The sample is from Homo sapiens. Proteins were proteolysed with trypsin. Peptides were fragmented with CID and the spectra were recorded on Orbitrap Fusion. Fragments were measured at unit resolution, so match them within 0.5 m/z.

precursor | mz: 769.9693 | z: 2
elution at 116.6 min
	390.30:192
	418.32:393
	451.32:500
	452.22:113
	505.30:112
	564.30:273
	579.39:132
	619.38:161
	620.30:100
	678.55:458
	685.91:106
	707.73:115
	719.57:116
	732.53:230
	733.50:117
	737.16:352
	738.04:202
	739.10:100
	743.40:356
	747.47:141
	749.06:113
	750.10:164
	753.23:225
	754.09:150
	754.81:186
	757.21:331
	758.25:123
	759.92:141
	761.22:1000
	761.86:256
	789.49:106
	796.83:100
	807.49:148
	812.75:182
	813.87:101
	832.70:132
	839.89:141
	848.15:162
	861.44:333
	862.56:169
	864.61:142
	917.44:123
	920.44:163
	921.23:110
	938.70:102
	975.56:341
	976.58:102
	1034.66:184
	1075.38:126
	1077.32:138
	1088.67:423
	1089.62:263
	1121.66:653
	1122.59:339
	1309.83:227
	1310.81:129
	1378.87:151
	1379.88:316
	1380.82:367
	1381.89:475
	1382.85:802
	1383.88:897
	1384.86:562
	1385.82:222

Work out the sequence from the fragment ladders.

Precursor record: m/z 769.9693 | charge 2+ | neutral mass 1537.924 Da.

Reading the y ions from the C-terminus, with water plus a proton (19.018) as the start:
y1 451.32: +432.30 = K(+304.21)
y2 564.30: +112.98 = L/I
y3 678.55: +114.25 = N
y4 807.49: +128.94 = E
y5 920.44: +112.95 = L/I
y6 1034.66: +114.22 = N
y7 1121.66: +87.00 = S
What is left from the last y ion to MH+: 417.27 = L/I with the terminal +304.21

b-ion ladder, read starting at the N-terminus, from a single proton (1.007):
b1 418.32: +417.31 = L/I with the terminal +304.21
b2 505.30: +86.98 = S
b3 619.38: +114.08 = N
b4 732.53: +113.15 = L/I
b5 861.44: +128.91 = E
b6 975.56: +114.12 = N
b7 1088.67: +113.11 = L/I
Gap from the last b ion to MH+ - H2O: 432.25 = K(+304.21)

Match: (+304.21)-ISNLENLK(+304.21), calculated mass 1537.932 Da. The mass differences alone cannot distinguish L from I.

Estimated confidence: 99%
Fragment assignments:
451.32,y1
564.30,y2
678.55,y3
807.49,y4
920.44,y5
1034.66,y6
1121.66,y7
418.32,b1
505.30,b2
619.38,b3
732.53,b4
861.44,b5
975.56,b6
1088.67,b7
789.49,y4-H2O
390.30,a1
761.22,precursor-H2O++
452.22,y1 isotope
733.50,b4 isotope
862.56,b5 isotope
976.58,b6 isotope
1089.62,b7 isotope
1122.59,y7 isotope